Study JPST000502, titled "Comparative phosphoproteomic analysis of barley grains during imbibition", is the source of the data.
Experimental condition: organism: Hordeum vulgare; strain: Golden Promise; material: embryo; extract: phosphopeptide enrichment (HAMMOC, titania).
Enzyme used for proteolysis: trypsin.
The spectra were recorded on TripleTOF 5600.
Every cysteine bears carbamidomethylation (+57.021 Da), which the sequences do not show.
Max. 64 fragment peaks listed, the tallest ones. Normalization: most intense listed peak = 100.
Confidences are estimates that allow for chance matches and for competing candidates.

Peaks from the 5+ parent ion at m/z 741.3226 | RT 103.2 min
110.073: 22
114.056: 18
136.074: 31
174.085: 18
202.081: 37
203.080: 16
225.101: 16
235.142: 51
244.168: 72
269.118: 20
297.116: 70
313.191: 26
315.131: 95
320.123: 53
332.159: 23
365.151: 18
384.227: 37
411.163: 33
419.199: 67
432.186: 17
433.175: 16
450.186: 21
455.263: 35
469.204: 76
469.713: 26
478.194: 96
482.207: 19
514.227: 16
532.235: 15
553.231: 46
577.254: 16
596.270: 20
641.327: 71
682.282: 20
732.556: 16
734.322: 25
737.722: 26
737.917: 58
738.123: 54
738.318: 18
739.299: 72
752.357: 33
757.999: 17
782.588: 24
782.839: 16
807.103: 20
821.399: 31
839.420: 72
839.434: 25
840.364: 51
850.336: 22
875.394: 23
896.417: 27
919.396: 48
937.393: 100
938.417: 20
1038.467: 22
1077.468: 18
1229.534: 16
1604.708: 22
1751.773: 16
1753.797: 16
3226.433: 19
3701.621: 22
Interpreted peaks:
y2+ +PK 244.168
y3+ +S[+79.9663] 411.163
y4+ +A 482.207
y5+ +A 553.231
y6+ +E 682.282
y7+ +G 739.299
y8+ +T 840.364
y9+ +P 937.393
y9++ 469.204
y10+ +T 1038.467
y15++ 782.839
y32++ 1751.773
b1+ +[+42.0106]-A 114.056
b3+ +SN 315.131
b4+ +Y 478.194
b5+ +V 577.254
y3-H3PO4+ 313.191
y4-H3PO4+ 384.227
y5-H3PO4+ 455.263
y7-H3PO4+ 641.327
y9-H3PO4+ 839.420
y9-H2O+ 919.396
y30-NH3++ 1604.708
b3-H2O+ 297.116
prec-H2O^5 737.722
prec-NH3^5 737.917
int. SN 202.081
int. HS 225.101
imm(H) 110.073
imm(Y) 136.074
prec-NH3^5 isotope 738.123
prec-NH3^5 2nd isotope 738.318
Best match: [+42.0106]-ASNYVDTTGEEGRFHTHGHHSNSTTPTGEAAS[+79.9663]PK (fairly confident)
Mods: acetylation on the N-terminus and phosphorylation on S32 | Chemical formula: C151H225N48O60P | Calculated mass: 3701.5768 Da | Precursor error: -0.1 ppm | Explained intensity: 65% | Bonds covered: 15 of 33 | Measured neutral mass: 3701.577 Da | Order not fixed by the main ion series: D6-H19, H20-T24, P33-K34